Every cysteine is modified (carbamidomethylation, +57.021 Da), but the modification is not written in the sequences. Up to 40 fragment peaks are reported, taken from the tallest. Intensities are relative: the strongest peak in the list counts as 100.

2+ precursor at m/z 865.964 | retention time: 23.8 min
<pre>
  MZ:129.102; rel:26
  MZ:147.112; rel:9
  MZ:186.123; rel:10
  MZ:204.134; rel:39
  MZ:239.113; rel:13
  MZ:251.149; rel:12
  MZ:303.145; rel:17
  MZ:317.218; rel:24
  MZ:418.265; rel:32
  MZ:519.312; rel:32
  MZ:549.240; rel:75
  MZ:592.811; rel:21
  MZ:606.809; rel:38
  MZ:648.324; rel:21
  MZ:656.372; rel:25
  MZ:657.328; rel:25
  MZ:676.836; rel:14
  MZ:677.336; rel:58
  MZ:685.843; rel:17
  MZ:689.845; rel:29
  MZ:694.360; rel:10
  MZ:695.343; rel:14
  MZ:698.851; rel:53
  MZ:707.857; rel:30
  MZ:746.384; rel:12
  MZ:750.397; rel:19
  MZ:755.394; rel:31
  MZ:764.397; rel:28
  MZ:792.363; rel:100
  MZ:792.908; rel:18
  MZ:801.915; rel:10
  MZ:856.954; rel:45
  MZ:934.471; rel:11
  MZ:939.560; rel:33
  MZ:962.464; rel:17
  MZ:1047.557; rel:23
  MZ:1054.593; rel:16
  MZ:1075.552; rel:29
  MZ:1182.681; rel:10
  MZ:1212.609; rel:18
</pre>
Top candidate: YRNDKN(deam)GIIHTTIGK
Posterior probability: 0.99
Modified residues: deamidation on N6; Molecular formula: C75H123N23O24; Calculated mass: 1729.9111 Da; Backbone bonds with an ion: 10 of 14; Species: Escherichia coli; Measured neutral mass: 1729.913 Da
Peak assignments: 129.102 is y1-H2O, 147.112 is y1, 186.123 is y2-H2O, 204.134 is y2, 239.113 is HT internal, 251.149 is IH internal, 303.145 is b2-NH3, 317.218 is y3, 418.265 is y4, 519.312 is y5, 549.240 is b4, 606.809 is b10++, 648.324 is b11-H2O++, 656.372 is y6, 657.328 is b11++, 677.336 is b5, 698.851 is b12-H2O++, 707.857 is b12++, 755.394 is b13-H2O++, 764.397 is b13++, 792.363 is b6, 792.908 is b14++, 856.954 is p-H2O++, 934.471 is a8, 939.560 is y9, 962.464 is b8, 1047.557 is a9, 1054.593 is y10, 1075.552 is b9, 1182.681 is y11, 1212.609 is b10

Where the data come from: The sample originates from Escherichia coli. Digestion enzyme: trypsin. The mass spectrometer used was Q Exactive, with HCD as the fragmentation method.